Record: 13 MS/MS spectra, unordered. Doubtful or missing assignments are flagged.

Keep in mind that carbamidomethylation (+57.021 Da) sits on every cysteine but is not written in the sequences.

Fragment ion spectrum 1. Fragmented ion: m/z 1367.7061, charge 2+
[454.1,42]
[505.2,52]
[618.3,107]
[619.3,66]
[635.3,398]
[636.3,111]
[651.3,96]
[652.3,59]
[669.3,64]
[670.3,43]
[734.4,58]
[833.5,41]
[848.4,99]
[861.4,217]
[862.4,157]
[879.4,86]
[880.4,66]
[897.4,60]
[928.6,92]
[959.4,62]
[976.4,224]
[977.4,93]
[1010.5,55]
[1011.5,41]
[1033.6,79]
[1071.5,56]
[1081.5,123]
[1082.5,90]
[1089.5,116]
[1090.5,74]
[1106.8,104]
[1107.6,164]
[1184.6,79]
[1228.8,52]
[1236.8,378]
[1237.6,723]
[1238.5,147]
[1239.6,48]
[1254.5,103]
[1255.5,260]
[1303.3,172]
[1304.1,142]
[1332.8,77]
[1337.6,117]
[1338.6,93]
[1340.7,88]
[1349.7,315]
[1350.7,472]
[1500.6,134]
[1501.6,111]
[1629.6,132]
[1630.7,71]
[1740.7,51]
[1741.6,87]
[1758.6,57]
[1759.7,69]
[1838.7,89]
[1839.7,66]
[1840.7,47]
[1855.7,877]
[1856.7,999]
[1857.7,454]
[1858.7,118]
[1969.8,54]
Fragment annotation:
m/z 635.3: y5
m/z 734.4: y6 +V
m/z 848.4: y7 +N
m/z 1089.5: y9 +IQ
m/z 1337.6: y11 +TF
m/z 1500.6: y12 +Y
m/z 1629.6: y13 +E
m/z 1855.7: y15 +PE
m/z 928.6: y15++
m/z 1033.6: y17++ +PI
m/z 1106.8: y18++ +F
m/z 1237.6: y20++ +PY
m/z 1303.3: y21++ +K(+4.03)
m/z 879.4: b7
m/z 618.3: y5-NH3
m/z 1071.5: y9-H2O
m/z 505.2: b4-NH3
m/z 651.3: b5-H2O
m/z 861.4: b7-H2O
m/z 976.4: y8 or b8
m/z 636.3: y5 iso1
m/z 1090.5: y9 iso1
m/z 1338.6: y11 iso1
m/z 1501.6: y12 iso1
m/z 1630.7: y13 iso1
m/z 1856.7: y15 iso1
First choice: EK(+4.03)PYFPIPEEYTFIQNVPLEDR(+6.02)
Probability correct: 0.99
Modified residues: a SILAC label on K2 and a heavy SILAC label on R22 | Source protein: Heterogeneous nuclear ribonucleoprotein U (HNRNPU, Q00839)

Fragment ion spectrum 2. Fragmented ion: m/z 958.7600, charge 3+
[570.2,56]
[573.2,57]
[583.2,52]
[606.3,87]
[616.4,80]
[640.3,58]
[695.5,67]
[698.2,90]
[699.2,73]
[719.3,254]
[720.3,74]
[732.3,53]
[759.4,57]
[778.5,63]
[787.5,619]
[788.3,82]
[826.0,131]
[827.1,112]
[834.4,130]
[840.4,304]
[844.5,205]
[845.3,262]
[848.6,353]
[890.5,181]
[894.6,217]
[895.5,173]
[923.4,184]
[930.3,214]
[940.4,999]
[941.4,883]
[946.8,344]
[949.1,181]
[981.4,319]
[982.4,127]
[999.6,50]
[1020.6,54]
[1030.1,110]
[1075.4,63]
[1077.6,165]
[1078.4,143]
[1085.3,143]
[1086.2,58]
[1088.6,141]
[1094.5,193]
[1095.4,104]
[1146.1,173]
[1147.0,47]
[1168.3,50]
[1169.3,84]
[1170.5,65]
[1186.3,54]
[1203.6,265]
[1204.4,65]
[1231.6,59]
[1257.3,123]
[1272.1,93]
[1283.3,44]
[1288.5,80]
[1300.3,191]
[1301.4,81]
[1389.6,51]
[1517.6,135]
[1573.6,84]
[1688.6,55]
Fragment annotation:
m/z 606.3: y6
m/z 719.3: y7 +L
m/z 834.4: y8 +D
m/z 981.4: y9 +F
m/z 1094.5: y10 +L
m/z 1231.6: y11 +H
m/z 616.4: y11++
m/z 1288.5: y12 +G
m/z 1389.6: y13 +T
m/z 695.5: y13++
m/z 1573.6: y15 +PS
m/z 787.5: y15++
m/z 844.5: y16++ +N
m/z 1088.6: y20++
m/z 1146.1: y21++ +D
m/z 1203.6: y22++ +D
m/z 1272.1: y23++ +H
m/z 848.6: y23+++
m/z 583.2: b5
m/z 698.2: b6 +D
m/z 1085.3: b9 +CQV
m/z 1186.3: b10 +T
m/z 1300.3: b11 +N
m/z 890.5: b16++
m/z 946.8: b17++ +L
m/z 1020.6: b18++ +F
m/z 1168.3: b10-H2O
m/z 1283.3: b11-NH3
m/z 720.3: y7 iso1
m/z 982.4: y9 iso1
m/z 1086.2: b9 iso1
m/z 1095.4: y10 iso1
m/z 1301.4: b11 iso1
First choice: SNEHDDCQVTNPSTGHLFDLSSLSGR isolated at M+1
Probability correct: 0.85
Modified residues: only the fixed ones | Source protein: Cation-independent mannose-6-phosphate receptor (IGF2R, P11717)

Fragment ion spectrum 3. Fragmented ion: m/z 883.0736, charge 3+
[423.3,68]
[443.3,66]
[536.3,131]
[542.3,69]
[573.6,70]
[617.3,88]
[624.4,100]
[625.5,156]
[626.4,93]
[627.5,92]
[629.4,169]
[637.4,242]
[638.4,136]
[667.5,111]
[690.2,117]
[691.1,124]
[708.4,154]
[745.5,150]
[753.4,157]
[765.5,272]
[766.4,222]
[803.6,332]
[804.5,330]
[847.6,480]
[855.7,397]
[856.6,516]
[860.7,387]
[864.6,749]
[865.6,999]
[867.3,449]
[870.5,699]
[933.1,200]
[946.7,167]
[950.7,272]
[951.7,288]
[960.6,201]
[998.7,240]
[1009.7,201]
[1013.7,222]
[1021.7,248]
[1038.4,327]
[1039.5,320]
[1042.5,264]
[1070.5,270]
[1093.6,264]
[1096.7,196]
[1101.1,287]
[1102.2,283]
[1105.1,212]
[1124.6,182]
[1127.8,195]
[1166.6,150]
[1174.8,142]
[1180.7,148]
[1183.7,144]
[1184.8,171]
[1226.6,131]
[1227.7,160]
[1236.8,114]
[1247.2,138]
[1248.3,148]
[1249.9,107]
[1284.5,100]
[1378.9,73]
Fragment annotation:
m/z 1042.5: y7
m/z 423.3: b3 +CVY
m/z 536.3: b4 +I
m/z 637.4: b5 +T
m/z 865.6: b7 +PM
m/z 625.5: b11++
m/z 1378.9: b12 +E
m/z 690.2: b12++
m/z 803.6: b14++ +QV
m/z 950.7: b16++ +YM
m/z 1101.1: b18++ +DW
m/z 1247.2: b20++ +YE
m/z 1124.6: y8-NH3
m/z 847.6: b7-H2O
First choice: CVYITPMEALAEQVYMDWYEK(+8.01)
Probability correct: 0.50

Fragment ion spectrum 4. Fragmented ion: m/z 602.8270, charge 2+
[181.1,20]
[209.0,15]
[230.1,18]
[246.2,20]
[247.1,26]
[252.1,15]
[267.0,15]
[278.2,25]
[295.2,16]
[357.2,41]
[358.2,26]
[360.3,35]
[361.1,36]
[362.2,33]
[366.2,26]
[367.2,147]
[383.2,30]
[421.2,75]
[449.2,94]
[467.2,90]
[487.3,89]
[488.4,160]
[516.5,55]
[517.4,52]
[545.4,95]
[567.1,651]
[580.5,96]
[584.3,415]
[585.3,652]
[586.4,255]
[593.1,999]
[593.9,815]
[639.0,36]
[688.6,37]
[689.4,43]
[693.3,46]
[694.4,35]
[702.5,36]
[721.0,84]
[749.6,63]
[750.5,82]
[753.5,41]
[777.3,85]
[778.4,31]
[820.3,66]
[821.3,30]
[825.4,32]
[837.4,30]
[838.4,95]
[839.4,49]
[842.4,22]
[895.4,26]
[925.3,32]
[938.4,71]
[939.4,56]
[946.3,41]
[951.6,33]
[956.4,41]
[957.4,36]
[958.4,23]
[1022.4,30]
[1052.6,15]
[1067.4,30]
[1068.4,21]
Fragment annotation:
m/z 181.1: y1 +R(+6.02)
m/z 367.2: y2 +W
m/z 693.3: y5 +NPD
m/z 825.4: y6 +K(+4.03)
m/z 938.4: y7 +I
m/z 267.0: b2 +EH
m/z 838.4: b7
m/z 820.3: b7-H2O
m/z 839.4: b7 iso1
First choice: EHIK(+4.03)NPDWR(+6.02)
Probability correct: 0.45

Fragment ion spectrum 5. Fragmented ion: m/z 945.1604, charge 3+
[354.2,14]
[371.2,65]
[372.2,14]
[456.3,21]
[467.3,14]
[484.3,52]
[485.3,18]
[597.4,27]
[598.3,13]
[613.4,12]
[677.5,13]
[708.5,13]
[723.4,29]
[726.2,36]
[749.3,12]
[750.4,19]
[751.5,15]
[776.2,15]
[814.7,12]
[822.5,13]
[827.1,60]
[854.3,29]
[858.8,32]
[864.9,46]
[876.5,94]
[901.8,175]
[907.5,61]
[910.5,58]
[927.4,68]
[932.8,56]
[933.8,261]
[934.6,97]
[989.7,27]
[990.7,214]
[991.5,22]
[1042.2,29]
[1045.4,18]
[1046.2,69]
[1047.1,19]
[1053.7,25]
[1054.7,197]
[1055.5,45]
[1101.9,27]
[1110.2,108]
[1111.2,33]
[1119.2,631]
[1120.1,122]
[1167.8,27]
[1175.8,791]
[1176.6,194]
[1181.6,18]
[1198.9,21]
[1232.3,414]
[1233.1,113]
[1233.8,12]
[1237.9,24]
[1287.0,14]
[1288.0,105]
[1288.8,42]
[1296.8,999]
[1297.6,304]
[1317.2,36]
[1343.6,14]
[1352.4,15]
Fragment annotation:
m/z 827.1: y13++
m/z 876.5: y14++ +V
m/z 933.8: y15++ +D
m/z 990.7: y16++ +L
m/z 1054.7: y17++ +Q
m/z 1119.2: y18++ +E
m/z 1175.8: y19++ +I
m/z 1232.3: y20++ +I
m/z 1296.8: y21++ +E
m/z 371.2: b3 +IQE
m/z 484.3: b4 +I
m/z 597.4: b5 +I
m/z 854.3: b7 +EQ
m/z 1053.7: y8-H2O
m/z 1110.2: y18-H2O++
m/z 456.3: a4
m/z 901.8: y22-H2O+++ or y22-NH3+++
m/z 1288.0: y21-H2O++ or y21-NH3++
m/z 372.2: b3 iso1
m/z 485.3: b4 iso1
m/z 598.3: b5 iso1
First choice: IQEIIEQLDVTTSEYEK(+8.01)EK(+8.01)LNER(+10.01)
Probability correct: 0.99
Modified residues: a heavy SILAC label on K17, a heavy SILAC label on K19 and a heavy SILAC label on R23 | Source protein: 60 kDa heat shock protein, mitochondrial (HSPD1, P10809)

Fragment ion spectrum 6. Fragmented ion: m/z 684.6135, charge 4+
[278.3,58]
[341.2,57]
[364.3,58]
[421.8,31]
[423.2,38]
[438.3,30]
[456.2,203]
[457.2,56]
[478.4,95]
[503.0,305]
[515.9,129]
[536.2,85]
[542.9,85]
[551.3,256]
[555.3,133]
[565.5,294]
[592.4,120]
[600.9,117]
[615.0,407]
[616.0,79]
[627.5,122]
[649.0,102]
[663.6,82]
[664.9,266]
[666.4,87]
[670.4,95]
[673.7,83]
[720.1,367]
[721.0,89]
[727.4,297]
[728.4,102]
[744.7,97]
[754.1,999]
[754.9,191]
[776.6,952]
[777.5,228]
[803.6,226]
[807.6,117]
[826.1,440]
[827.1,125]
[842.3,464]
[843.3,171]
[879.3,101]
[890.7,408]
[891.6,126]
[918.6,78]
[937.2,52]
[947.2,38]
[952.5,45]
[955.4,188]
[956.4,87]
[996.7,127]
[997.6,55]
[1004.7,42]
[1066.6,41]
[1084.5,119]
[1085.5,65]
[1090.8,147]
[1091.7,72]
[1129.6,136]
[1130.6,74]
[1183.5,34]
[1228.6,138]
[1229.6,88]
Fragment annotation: -
First choice: no confident match

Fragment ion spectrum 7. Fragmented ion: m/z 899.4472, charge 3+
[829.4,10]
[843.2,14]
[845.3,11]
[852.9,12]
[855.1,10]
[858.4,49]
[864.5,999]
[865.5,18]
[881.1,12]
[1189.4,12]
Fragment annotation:
m/z 858.4: y9-NH3
First choice: EQGTVPGFIGFGTSQSDLGYVPAIQGA
Probability correct: 0.60

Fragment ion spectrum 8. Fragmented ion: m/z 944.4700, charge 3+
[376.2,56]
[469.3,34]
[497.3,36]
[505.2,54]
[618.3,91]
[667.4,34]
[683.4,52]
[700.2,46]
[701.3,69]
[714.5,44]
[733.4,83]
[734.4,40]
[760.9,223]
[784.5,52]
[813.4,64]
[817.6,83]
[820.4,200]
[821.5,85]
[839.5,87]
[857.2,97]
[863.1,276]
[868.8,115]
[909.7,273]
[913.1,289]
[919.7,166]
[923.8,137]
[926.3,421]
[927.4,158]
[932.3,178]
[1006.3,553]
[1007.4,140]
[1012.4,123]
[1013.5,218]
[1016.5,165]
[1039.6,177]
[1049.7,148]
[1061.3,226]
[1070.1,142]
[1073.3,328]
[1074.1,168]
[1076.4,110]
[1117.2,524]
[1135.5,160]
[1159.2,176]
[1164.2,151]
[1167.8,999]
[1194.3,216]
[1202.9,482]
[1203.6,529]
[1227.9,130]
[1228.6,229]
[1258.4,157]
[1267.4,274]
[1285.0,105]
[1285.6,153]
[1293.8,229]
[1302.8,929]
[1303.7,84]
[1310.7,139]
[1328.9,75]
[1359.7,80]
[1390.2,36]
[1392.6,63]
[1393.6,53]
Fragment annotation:
m/z 376.2: y3 +NSR
m/z 505.2: y4 +E
m/z 618.3: y5 +L
m/z 733.4: y6 +D
m/z 820.4: y7 +S
m/z 1006.3: y9 +GE
m/z 1135.5: y10 +E
m/z 1392.6: y13 +ADA
m/z 760.9: y14++ +K
m/z 817.6: y15++ +I
m/z 1016.5: y19++
m/z 1117.2: y21++ +SD
m/z 1167.8: y22++ +T
m/z 1203.6: y23++ +A
m/z 1267.4: y24++ +Q
m/z 1302.8: y25++ +A
m/z 1359.7: y26++ +L
m/z 497.3: b5
m/z 1012.4: b10
m/z 813.4: b16++
m/z 1164.2: b23++
m/z 1228.6: b24++ +E
m/z 1285.6: b25++ +N
m/z 1328.9: b26++ +S
m/z 932.3: y8-NH3
m/z 667.4: b7-H2O
m/z 469.3: a5
m/z 734.4: y6 iso1
m/z 821.5: y7 iso1
m/z 1007.4: y9 iso1
m/z 1393.6: y13 iso1
First choice: ILAQATSDLVN(+0.98)AIKADAEGESDLENSR
Probability correct: 0.65
Could also be: ILAQATSDLVNAIKADAEGESDLENSR isolated at M+1 (0.05)

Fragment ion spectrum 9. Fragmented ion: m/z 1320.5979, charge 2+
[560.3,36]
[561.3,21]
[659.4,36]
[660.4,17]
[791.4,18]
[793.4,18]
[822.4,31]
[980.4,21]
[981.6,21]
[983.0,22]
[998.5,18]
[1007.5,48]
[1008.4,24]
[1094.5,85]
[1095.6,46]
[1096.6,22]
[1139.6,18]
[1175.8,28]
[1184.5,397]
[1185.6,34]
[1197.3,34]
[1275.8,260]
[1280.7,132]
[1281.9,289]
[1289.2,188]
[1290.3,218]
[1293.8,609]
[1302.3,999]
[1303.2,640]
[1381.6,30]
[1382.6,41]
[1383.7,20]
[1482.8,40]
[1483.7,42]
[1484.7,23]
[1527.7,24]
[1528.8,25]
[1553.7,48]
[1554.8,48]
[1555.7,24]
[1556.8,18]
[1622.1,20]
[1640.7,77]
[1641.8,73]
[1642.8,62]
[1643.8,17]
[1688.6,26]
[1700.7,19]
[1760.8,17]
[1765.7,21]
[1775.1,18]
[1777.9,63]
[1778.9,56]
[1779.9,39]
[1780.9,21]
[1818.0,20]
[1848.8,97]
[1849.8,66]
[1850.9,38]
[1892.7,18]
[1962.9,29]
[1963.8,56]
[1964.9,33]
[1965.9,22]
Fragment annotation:
m/z 1381.6: y11
m/z 1528.8: y12 +F
m/z 983.0: y16++
m/z 560.3: b4
m/z 998.5: b8
m/z 1765.7: b14
m/z 1760.8: y14-H2O
m/z 980.4: b8-H2O
m/z 981.6: b8-NH3
m/z 1094.5: b9-NH3
m/z 1095.6: b9-NH3 iso1
First choice: RFQQDDAHIFCAM(+15.99)EQIEDEIK isolated at M+1
Probability correct: 0.90
Modified residues: oxidation on M13 | Source protein: Threonine--tRNA ligase 1, cytoplasmic (TARS1, P26639)

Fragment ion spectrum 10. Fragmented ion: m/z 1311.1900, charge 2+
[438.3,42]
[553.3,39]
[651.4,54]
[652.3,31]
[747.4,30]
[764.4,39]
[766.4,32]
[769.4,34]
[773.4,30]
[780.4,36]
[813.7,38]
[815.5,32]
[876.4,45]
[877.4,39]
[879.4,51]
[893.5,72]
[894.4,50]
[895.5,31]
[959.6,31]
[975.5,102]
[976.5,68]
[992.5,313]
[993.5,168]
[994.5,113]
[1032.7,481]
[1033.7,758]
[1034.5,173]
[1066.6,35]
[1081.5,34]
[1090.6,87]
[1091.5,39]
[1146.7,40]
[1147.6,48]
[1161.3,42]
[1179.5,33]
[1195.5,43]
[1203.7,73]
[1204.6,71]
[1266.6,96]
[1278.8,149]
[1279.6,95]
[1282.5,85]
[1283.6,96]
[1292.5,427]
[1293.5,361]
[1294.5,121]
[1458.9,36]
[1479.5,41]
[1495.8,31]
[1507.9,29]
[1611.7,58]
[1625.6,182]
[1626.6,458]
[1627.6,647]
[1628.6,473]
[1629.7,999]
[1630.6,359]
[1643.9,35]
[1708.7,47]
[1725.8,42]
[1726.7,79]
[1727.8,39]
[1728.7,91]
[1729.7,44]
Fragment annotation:
m/z 773.4: y7
m/z 1629.7: y17
m/z 815.5: y17++
m/z 1728.7: y18 +V
m/z 1034.5: y21++ +PQL
m/z 780.4: b7
m/z 893.5: b8 +L
m/z 992.5: b9 +V
m/z 1146.7: b11 +PG
m/z 1611.7: y17-H2O
m/z 876.4: b8-NH3
m/z 975.5: b9-NH3
m/z 894.4: b8 iso1
m/z 976.5: b9-NH3 iso1
m/z 993.5: b9 iso1
m/z 1630.6: y17 iso1
m/z 1729.7: y18 iso1
First choice: NVLLDPQLVPGGGASEMAVAHALTEK(+4.03)
Probability correct: 0.90
Modified residues: a SILAC label on K26 | Source protein: T-complex protein 1 subunit gamma (CCT3, P49368)

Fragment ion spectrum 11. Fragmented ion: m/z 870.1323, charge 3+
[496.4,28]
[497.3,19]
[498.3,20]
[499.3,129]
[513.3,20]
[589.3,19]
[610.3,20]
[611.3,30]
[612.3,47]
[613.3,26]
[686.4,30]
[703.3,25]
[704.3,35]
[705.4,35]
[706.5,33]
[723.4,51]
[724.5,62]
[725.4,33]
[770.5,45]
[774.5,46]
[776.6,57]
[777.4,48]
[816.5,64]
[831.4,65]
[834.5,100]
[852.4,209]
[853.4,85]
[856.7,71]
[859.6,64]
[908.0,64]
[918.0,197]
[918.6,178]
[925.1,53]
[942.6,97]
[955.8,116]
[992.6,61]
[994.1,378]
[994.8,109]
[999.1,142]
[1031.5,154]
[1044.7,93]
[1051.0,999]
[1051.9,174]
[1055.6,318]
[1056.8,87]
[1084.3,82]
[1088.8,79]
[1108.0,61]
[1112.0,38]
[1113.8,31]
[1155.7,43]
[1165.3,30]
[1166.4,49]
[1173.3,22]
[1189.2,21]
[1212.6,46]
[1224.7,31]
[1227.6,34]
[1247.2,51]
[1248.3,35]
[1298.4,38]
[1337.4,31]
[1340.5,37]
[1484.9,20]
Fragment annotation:
m/z 499.3: y5
m/z 612.3: y6 +L
m/z 770.5: b8
m/z 1224.7: b12
m/z 1484.9: b14 +LF
m/z 942.6: b18++
m/z 999.1: b19++ +L
m/z 1055.6: b20++ +L
First choice: QEGLDGGLPEEVLFGNLDLLPPPGK(+4.03)
Probability correct: 0.85
Modified residues: a SILAC label on K25 | Source protein: Cell cycle and apoptosis regulator protein 2 (CCAR2, Q8N163)

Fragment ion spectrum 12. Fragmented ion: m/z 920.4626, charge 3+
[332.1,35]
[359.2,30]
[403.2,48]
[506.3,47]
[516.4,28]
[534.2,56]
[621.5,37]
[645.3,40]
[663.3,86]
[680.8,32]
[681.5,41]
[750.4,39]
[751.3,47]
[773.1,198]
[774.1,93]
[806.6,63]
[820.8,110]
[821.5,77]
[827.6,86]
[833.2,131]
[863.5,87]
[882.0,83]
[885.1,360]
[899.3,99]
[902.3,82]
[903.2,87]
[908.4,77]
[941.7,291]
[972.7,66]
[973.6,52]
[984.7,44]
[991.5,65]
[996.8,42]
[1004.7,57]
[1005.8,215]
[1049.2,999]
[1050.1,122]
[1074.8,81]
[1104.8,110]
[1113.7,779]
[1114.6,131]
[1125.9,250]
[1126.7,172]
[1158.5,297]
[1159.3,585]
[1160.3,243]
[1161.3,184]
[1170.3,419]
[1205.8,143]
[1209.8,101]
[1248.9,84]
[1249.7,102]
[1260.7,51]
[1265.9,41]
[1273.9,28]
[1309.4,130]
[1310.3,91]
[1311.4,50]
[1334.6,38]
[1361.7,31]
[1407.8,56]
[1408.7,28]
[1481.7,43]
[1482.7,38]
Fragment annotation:
m/z 820.8: y13++
m/z 885.1: y14++ +Q
m/z 1005.8: y16++ +QL
m/z 1049.2: y17++ +S
m/z 1113.7: y18++ +E
m/z 1170.3: y19++ +L
m/z 1205.8: y20++ +A
m/z 1248.9: y21++ +S
m/z 833.2: y21+++
m/z 534.2: b5
m/z 663.3: b6 +E
m/z 750.4: b7 +S
m/z 991.5: b9 +QL
m/z 1407.8: y11-NH3
m/z 1104.8: y18-H2O++
m/z 403.2: b4-H2O
m/z 516.4: b5-H2O
m/z 645.3: b6-H2O
m/z 506.3: a5
m/z 941.7: y15++ or y7
m/z 1408.7: y11-NH3 iso1
First choice: DFSALESQLQDTQELLQEENR(+6.02)QK(+4.03)
Probability correct: 0.90
Modified residues: a heavy SILAC label on R21 and a SILAC label on K23 | Source protein: Myosin-9 (MYH9, P35579)

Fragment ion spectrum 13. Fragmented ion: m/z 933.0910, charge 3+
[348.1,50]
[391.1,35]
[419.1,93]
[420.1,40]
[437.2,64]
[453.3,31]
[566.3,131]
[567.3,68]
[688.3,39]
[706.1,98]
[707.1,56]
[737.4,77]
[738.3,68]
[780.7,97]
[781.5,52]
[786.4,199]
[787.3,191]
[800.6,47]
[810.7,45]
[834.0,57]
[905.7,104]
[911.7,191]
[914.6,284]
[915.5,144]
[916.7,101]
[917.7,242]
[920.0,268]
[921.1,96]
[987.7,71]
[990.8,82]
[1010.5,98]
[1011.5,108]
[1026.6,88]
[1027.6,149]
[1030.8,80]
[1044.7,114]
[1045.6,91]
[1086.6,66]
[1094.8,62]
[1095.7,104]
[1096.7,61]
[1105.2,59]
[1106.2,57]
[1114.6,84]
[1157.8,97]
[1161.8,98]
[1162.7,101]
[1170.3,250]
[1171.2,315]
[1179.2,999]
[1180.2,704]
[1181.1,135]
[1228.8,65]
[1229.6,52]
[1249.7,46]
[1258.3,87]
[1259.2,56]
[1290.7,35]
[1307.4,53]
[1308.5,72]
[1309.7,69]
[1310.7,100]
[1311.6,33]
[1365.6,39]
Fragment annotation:
m/z 987.7: y19++
m/z 437.2: b4
m/z 566.3: b5 +E
m/z 348.1: b6++ +E
m/z 911.7: b8 +ES
m/z 1258.3: b24++
m/z 419.1: b4-H2O or y8++
First choice: AK(+6.02)K(+6.02)PEEESESSEEGSESEEEAPAGTR(+6.02)
Probability correct: 0.40

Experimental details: The sample comes from Homo sapiens. SILAC-labelled 293T cells transfected with tagged constructs; streptavidin affinity purification; pooled samples on SDS-PAGE, in-gel trypsin digestion; nanoLC C18 reversed phase, Orbitrap Velos Pro, data-dependent Top20 CID. Enzymatic digestion was performed using trypsin. What were the spectra measured on? LTQ Orbitrap Velos. Fragment m/z values are accurate only to about 0.5.